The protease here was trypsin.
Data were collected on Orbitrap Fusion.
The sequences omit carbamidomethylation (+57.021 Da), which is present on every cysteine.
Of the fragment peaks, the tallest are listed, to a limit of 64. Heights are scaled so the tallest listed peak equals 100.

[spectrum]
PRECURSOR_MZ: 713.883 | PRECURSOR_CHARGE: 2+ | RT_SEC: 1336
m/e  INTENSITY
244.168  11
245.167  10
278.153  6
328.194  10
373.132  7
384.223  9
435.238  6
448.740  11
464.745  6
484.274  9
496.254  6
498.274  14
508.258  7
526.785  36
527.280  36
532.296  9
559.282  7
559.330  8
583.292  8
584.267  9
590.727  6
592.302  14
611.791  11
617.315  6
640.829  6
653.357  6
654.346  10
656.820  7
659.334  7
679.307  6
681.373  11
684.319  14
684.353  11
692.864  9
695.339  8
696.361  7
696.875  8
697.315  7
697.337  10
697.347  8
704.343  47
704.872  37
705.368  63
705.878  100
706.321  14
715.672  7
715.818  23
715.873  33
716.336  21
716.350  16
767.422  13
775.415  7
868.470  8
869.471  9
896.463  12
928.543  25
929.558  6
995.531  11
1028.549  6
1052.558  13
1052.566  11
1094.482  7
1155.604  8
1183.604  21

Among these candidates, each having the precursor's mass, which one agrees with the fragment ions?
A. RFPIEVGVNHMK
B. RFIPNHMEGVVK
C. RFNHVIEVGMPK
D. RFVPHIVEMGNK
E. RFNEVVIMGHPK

The answer is C.

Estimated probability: 99%
Peak assignments: 244.168 [y2] | 654.346 [b5] | 767.422 [b6] | 384.223 [b6++] | 896.463 [b7] | 448.740 [b7++] | 995.531 [b8] | 498.274 [b8++] | 1052.566 [b9] | 526.785 [b9++] | 1183.604 [b10] | 592.302 [b10++] | 640.829 [b11++] | 583.292 [b10-H2O++] | 1155.604 [a10] | 704.872 [precursor-H2O++] | 705.368 [precursor-NH3++]